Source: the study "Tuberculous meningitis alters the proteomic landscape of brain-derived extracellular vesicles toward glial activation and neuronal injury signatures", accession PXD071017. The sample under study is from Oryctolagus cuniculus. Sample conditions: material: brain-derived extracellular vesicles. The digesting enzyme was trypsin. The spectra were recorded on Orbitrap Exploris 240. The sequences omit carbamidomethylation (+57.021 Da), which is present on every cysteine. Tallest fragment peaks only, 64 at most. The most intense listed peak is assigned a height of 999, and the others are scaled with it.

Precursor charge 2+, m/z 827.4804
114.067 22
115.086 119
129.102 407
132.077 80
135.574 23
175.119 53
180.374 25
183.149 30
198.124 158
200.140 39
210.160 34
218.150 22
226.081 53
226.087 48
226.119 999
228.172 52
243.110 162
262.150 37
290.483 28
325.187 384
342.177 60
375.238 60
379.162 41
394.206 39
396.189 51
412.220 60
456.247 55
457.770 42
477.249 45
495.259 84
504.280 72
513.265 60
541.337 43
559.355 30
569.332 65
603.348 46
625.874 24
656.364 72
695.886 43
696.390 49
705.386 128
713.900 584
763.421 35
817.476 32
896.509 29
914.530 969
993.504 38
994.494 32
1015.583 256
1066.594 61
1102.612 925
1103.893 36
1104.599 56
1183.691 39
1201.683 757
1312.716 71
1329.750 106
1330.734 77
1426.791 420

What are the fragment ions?
175.119: y1; 198.124: PQ-CO internal; 210.160: b2-H2O; 226.119: PQ internal; 228.172: b2; 262.150: y2; 325.187: VPQ internal; 375.238: y3; 412.220: PQVS internal; 457.770: y8^2; 504.280: y4; 513.265: PQVST internal; 603.348: y5; 656.364: y12-H2O^2; 705.386: y13-NH3^2; 713.900: y13^2; 817.476: y7; 896.509: y8-H2O; 914.530: y8; 1015.583: y9; 1102.612: y10; 1201.683: y11; 1312.716: y12-NH3; 1329.750: y12; 1426.791: y13

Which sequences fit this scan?
KVPQVSTPTLVEISR, almost certain

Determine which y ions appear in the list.
y1, y2, y3, y4, y5, y7, y8, y9, y10, y11, y12 and y13.

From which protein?
Albumin (ALB, P49065), residues 438 to 452.

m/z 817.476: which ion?
The peak at m/z 817.476 is y7: the last 7 residues (TLVEISR), charge 1+.